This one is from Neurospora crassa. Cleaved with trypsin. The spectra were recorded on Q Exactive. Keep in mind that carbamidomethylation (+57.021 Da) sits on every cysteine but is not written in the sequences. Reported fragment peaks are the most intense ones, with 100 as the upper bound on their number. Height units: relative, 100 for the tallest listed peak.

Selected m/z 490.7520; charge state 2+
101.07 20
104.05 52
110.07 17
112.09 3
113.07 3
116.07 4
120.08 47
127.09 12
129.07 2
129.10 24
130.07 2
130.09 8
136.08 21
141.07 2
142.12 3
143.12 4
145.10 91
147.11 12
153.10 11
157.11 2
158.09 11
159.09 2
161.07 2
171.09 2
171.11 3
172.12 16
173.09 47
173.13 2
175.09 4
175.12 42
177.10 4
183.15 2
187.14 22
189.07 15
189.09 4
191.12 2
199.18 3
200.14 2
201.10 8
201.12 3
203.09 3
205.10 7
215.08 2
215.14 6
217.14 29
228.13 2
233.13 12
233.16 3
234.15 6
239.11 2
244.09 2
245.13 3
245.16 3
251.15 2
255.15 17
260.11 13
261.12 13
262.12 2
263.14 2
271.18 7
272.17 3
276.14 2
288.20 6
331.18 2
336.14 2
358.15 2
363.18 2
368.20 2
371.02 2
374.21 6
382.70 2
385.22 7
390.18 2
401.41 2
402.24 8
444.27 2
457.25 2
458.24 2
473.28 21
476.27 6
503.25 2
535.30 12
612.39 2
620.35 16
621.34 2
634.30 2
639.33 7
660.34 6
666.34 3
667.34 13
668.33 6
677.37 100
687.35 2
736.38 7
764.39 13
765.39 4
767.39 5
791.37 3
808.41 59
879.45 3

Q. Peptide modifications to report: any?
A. None to report.

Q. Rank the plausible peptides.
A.
#1 TAMGFANLR (high)

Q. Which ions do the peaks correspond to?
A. 677.37 -> y6, 145.10 -> a2, 808.41 -> y7, 104.05 -> imm M, 120.08 -> imm F, 173.09 -> b2, 175.12 -> y1, 473.28 -> y4, 620.35 -> y5, 189.07 -> internal MG, 260.11 -> internal AMG, 158.09 -> y1-NH3, 402.24 -> y3, 271.18 -> y2-NH3, 205.10 -> internal GF, 385.22 -> y3-NH3, 660.34 -> y6-NH3, 288.20 -> y2, 177.10 -> internal GF-CO, 175.09 -> internal AM-CO, 112.09 -> imm R-NH3, 203.09 -> internal AM, 879.45 -> y8, 228.13 -> internal NL, 161.07 -> internal MG-CO, 200.14 -> internal NL-CO, 390.18 -> internal GFAN, 276.14 -> a3, 336.14 -> internal MGF, 157.11 -> y1-H2O

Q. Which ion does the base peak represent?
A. It is y6 at m/z 677.37: the last 6 residues (GFANLR), charge 1+.

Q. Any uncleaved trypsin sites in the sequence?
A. Missed cleavages: none.